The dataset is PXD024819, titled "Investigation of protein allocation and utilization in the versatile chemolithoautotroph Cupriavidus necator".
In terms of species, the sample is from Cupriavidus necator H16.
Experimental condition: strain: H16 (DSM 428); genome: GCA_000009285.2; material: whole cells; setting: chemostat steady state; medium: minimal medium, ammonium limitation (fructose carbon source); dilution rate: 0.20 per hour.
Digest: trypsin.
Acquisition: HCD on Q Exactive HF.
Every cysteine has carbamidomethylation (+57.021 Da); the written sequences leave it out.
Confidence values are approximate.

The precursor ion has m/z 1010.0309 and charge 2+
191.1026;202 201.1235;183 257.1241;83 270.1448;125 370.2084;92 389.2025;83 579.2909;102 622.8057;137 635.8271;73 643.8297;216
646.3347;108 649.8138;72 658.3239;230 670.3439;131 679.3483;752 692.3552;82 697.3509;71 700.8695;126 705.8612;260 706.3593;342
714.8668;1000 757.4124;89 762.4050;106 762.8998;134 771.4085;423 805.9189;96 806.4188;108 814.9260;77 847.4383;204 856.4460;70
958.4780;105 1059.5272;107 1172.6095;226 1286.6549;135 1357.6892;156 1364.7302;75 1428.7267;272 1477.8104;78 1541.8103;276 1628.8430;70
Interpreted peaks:
m/z 191.1026: y2 +TA
m/z 201.1235: b2 +LS
m/z 646.3347: b6
m/z 958.4780: b9 +PSQ
m/z 1059.5272: b10 +T
m/z 1172.6095: b11 +L
m/z 1286.6549: b12 +N
m/z 643.8297: b12++
m/z 1357.6892: b13 +A
m/z 679.3483: b13++
m/z 1428.7267: b14 +A
m/z 714.8668: b14++
m/z 1541.8103: b15 +L
m/z 771.4085: b15++
m/z 1628.8430: b16 +S
m/z 814.9260: b16++
m/z 670.3439: b13-H2O++
m/z 1364.7302: b14-CH4SO
m/z 705.8612: b14-H2O++
m/z 706.3593: b14-NH3++
m/z 1477.8104: b15-CH4SO
m/z 762.4050: b15-H2O++
m/z 762.8998: b15-NH3++
m/z 805.9189: b16-H2O++
m/z 806.4188: b16-NH3++
m/z 856.4460: b17-H2O++
m/z 257.1241: NAA internal
m/z 370.2084: LNAA internal
m/z 389.2025: STVT internal
ID: LSAAM[Oxidation]RPSQTLNAALSTVTA
Probability: 99%
Molecular formula: C84H147N25O30S | Theoretical neutral mass: 2018.0466 Da | Share of listed intensity explained: 82% | From protein: Isocitrate dehydrogenase [NADP] (icd2, Q0JZW1) | Residues: 726-745